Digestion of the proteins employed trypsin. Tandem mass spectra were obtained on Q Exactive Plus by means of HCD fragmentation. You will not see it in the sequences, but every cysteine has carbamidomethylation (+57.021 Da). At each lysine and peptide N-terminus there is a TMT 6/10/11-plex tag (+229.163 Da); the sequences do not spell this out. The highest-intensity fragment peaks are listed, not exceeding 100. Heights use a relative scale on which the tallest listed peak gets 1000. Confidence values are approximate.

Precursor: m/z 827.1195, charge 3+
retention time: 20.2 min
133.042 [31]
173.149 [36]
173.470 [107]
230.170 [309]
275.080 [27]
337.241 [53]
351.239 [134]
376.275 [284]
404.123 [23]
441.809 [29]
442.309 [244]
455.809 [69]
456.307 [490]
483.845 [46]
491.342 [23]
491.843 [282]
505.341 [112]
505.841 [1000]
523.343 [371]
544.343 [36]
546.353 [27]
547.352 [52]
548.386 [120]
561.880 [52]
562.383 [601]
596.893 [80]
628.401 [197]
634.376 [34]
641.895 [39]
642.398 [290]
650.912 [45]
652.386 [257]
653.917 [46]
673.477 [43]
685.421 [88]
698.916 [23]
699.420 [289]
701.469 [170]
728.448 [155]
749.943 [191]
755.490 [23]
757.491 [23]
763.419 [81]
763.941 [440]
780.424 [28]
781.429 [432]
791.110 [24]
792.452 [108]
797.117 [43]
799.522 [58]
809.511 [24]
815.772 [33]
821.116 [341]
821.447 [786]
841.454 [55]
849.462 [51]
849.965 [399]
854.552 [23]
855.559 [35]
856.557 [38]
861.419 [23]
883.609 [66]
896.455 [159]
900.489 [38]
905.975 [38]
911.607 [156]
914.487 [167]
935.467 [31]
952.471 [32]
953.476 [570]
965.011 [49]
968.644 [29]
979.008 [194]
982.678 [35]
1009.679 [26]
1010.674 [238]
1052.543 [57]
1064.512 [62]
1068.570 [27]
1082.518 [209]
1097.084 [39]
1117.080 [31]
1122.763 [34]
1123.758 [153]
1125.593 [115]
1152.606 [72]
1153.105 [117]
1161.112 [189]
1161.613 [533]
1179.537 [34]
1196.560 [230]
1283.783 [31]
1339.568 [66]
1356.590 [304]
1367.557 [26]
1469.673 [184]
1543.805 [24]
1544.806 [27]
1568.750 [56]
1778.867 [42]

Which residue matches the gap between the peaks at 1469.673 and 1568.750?
Gap 99.077: valine (V), residue mass 99.068.

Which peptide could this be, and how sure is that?
GGKPIVICNEGDEEFK, 0.99

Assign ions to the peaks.
505.84 b6++; 821.45 parent-NH3+++; 562.38 b7++; 953.48 y6; 456.31 b5++; 763.94 b10++; 781.43 y4; 849.97 b12++; 523.34 y2; 821.12 parent-H2O+++; 230.17 tag ion; 1356.59 y9; 642.40 b8++; 699.42 b9++; 376.28 y1; 652.39 y3; 1010.67 b6; 1196.56 y8; 1082.52 y7; 979.01 b14++; 1469.67 y10; 701.47 b3; 914.49 b13++; 896.46 y5; 911.61 b5; 1123.76 b7; 351.24 b3++; 792.45 b11++; 763.42 y4-H2O; 1339.57 y9-NH3; 883.61 a5; 1064.51 y7-H2O; 1052.54 b15++; 1568.75 y11; 841.45 b12-NH3++; 673.48 a3; 1778.87 y13; 1097.08 y15++; 905.98 b13-NH3++; 982.68 a6; 634.38 y3-H2O; 1179.54 y8-NH3; 1283.78 b8; 133.04 C(cam) immonium; 935.47 y6-H2O; 1068.57 y14++; 275.08 int(CN); 404.12 int(CNE)

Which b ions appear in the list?
b3, b5, b6, b7, b8, b9, b10, b11, b12, b13, b14 and b15.

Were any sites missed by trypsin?
No missed sites.